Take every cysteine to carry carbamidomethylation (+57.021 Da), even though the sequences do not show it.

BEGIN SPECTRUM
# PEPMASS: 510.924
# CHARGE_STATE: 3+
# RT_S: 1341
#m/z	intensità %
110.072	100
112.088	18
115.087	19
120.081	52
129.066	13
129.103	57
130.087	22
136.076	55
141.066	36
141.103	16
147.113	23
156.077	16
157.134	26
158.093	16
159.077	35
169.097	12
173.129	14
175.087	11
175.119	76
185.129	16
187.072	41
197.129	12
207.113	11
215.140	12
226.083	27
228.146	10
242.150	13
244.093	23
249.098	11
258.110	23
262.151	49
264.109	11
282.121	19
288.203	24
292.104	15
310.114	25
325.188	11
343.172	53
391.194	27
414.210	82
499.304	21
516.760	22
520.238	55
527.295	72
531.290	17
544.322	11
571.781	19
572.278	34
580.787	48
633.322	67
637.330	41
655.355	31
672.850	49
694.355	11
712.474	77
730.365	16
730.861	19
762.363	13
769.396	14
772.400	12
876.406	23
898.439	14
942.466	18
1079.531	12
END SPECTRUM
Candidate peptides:
1) RAN[+0.9840]ALQNELEESR (confidence 0.99)
Theoretical neutral mass: 1529.7434 Da; Matched intensity: 35%; Measured neutral mass: 1529.750 Da
Peak annotations: 175.119 (y1 +R), 262.151 (y2 +S), 391.194 (y3 +E), 520.238 (y4 +E), 633.322 (y5 +L), 762.363 (y6 +E), 876.406 (y7 +N), 228.146 (b2 +RA), 343.172 (b3 +N[+0.9840]), 414.210 (b4 +A), 527.295 (b5 +L), 655.355 (b6 +Q), 769.396 (b7 +N), 898.439 (b8 +E), 158.093 (y1-17), 258.110 (int. AN[+0.9840]A), 112.088 (imm(R-17))

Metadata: Six edible insect species were profiled by nanoflow LC-MS/MS to build homology-based protein databases and detect allergens. The design compares species rather than treatments. The sample: material: dried whole insect powder. Enzyme: trypsin. Run on Q Exactive HF.